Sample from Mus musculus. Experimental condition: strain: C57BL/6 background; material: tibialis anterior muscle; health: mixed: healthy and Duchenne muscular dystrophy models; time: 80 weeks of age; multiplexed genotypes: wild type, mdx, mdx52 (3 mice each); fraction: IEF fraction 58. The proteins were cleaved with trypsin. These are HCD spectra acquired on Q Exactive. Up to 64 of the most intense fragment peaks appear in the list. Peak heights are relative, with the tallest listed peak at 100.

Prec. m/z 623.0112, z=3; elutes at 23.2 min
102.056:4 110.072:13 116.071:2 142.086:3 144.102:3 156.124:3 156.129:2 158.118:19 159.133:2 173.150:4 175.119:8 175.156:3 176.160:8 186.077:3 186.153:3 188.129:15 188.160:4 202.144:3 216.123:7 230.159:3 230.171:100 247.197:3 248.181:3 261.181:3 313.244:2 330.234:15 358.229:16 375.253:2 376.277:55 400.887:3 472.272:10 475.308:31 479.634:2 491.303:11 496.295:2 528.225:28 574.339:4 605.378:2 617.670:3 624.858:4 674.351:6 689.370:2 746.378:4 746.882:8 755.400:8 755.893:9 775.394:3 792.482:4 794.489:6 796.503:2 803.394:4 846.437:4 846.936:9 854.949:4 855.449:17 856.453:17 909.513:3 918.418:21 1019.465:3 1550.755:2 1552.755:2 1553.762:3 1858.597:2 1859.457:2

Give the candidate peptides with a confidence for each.
[TMT6plex]-QNW[Oxidation]EDTK[TMT6plex]DK[TMT6plex]
Estimated confidence: 0.90

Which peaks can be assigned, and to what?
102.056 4 immonium E
110.072 13 ?
116.071 2 ?
142.086 3 ?
144.102 3 ?
156.124 3 ?
156.129 2 ?
158.118 19 ?
159.133 2 ?
173.150 4 ?
175.119 8 ?
175.156 3 ?
176.160 8 ?
186.077 3 ?
186.153 3 ?
188.129 15 ?
188.160 4 ?
202.144 3 ?
216.123 7 ?
230.159 3 ?
230.171 100 intact tag
247.197 3 ?
248.181 3 ?
261.181 3 ?
313.244 2 ?
330.234 15 a1
358.229 16 b1
375.253 2 ?
376.277 55 y1
400.887 3 ?
472.272 10 b2
475.308 31 y4^2+
479.634 2 ?
491.303 11 y2
496.295 2 ?
528.225 28 ?
574.339 4 int DTK[TMT6plex]
605.378 2 ?
617.670 3 ?
624.858 4 ?
674.351 6 b3
689.370 2 y7-H2O^2+
746.378 4 b8^2+
746.882 8 y8-NH3^2+
755.400 8 y8^2+
755.893 9 ?
775.394 3 a4
792.482 4 ?
794.489 6 ?
796.503 2 ?
803.394 4 b4
846.437 4 ?
846.936 9 ?
854.949 4 ?
855.449 17 ?
856.453 17 ?
909.513 3 ?
918.418 21 b5
1019.465 3 b6
1550.755 2 ?
1552.755 2 ?
1553.762 3 ?
1858.597 2 ?
1859.457 2 ?

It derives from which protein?
Nebulin (Neb, A0A571BF58), residues 169 to 177 (not unique: other genes encoding it, 1).

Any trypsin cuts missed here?
The number of missed sites is 1: after K7.

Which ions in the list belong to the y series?
y1, y2, y4 and y8.